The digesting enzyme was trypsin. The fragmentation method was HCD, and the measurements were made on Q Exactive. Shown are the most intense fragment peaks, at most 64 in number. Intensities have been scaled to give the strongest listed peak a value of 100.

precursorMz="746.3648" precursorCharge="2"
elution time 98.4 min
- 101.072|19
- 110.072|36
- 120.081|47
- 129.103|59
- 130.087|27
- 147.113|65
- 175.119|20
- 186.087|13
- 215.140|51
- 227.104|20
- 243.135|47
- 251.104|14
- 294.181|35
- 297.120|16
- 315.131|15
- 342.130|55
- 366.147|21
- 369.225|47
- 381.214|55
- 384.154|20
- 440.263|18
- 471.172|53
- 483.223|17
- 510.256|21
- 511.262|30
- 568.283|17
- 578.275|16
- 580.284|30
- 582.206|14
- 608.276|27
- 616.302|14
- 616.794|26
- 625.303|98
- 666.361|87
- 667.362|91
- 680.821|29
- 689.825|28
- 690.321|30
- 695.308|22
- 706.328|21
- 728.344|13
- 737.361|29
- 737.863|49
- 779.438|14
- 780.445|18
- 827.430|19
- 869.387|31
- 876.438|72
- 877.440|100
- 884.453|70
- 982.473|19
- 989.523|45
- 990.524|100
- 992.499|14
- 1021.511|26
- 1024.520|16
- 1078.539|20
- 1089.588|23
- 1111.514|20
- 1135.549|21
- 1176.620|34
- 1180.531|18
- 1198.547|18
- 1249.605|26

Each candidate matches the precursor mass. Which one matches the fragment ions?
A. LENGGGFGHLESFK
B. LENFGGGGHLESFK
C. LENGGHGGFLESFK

Answer: C, LENGGHGGFLESFK.

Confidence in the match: 99%
What each peak is: immonium H 110.072, immonium F 120.081, y1-H2O 129.103, y1-NH3 130.087, y1 147.113, a2 215.140, b2 243.135, y2 294.181, y3 381.214, b10-NH3(2+) 483.223, y4 510.256, y9(2+) 511.262, y11(2+) 568.283, a6 580.284, b6 608.276, y12-H2O(2+) 616.302, y12-NH3(2+) 616.794, y12(2+) 625.303, y13-H2O(2+) 680.821, y13(2+) 689.825, y13(2+) 13C 690.321, precursor-H2O(2+) 737.361, precursor-NH3(2+) 737.863, y7 827.430, b9 869.387, y8 884.453, b10 982.473, y9 1021.511, y10 1078.539, b11 1111.514, y11 1135.549, b12-H2O 1180.531, b12 1198.547, y12 1249.605
Likely co-fragmented peptide: EGQSVIGLQMGTNR, 2+, precursor 745.37. Ions: y1 175.119, b3 315.131, y5 578.275, y6 706.328, y8 876.438, y9 989.523